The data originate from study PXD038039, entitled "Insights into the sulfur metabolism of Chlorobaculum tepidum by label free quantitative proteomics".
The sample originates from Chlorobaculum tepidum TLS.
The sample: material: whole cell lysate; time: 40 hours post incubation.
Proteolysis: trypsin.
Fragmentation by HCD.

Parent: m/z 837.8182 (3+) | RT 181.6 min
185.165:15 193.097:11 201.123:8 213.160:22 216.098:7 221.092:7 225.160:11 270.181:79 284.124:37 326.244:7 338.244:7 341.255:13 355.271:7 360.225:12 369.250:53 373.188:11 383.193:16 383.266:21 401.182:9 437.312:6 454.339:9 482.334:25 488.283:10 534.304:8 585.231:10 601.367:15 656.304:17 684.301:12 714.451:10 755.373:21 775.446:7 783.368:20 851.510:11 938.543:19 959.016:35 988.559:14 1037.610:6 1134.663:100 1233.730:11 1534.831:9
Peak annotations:
m/z 185.165: internal-VI-CO
m/z 213.160: internal-VI
m/z 270.181: b3
m/z 284.124: internal-PGE
m/z 326.244: internal-IVI
m/z 341.255: a4
m/z 360.225: y4
m/z 369.250: b4
m/z 383.193: internal-PGEV
m/z 401.182: internal-VD(-h2o)GF
m/z 454.339: a5
m/z 482.334: b5
m/z 488.283: y5
m/z 534.304: internal-PVSHL
m/z 601.367: y6
m/z 714.451: y7
m/z 851.510: y8
m/z 938.543: y9
m/z 959.016: y19^2
m/z 1037.610: y10
m/z 1134.663: y11
m/z 1233.730: y12
m/z 1534.831: y15
Potential peptides:
  GVIVILPGEVD(-h2o)GFVPVSHLLQGGVK, probability 70%
  GVIVILPGE(-h2o)VDGFVPVSHLLQGGVK, probability 10%
The site of the modification is ambiguous.
Organism: Chlorobaculum tepidum
Neutral mass: 2510.433 Da